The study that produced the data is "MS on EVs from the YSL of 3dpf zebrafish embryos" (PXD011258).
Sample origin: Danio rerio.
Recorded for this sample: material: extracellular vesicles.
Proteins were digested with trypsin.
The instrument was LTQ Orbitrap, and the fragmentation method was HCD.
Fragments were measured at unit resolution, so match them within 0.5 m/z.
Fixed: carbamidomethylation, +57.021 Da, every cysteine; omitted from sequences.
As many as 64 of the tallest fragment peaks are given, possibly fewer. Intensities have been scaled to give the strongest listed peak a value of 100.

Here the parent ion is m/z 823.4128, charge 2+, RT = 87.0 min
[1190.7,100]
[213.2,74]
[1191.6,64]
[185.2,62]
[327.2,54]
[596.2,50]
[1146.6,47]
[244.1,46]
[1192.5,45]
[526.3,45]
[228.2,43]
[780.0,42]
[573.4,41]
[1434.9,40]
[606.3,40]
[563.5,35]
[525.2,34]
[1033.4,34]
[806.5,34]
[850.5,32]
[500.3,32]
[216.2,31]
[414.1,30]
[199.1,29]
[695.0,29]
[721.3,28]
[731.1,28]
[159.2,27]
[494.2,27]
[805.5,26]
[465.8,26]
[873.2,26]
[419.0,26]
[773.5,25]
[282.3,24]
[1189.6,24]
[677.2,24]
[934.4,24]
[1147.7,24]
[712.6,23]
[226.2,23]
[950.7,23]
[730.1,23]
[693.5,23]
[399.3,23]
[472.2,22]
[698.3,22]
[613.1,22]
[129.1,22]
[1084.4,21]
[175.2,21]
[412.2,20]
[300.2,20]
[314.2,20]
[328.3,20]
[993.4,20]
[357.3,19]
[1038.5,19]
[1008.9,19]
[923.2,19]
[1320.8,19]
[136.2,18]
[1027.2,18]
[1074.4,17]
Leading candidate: TPDSVIVESLEAEEK
Posterior probability: 90%
Modified residues: none; Precursor error: +1.0 ppm; Intensity explained: 16%; Bond coverage: 6 of 14; Protein's organism: Danio rerio; Observed mass: 1644.811 Da
Fragment annotation:
m/z 129.1: y1-H2O
m/z 199.1: b2
m/z 314.2: b3
m/z 472.2: a5
m/z 500.3: b5
m/z 613.1: b6
m/z 712.6: b7
m/z 805.5: y7
m/z 934.4: y8
m/z 1033.4: y9
m/z 1146.6: y10
m/z 1147.7: y10 isotope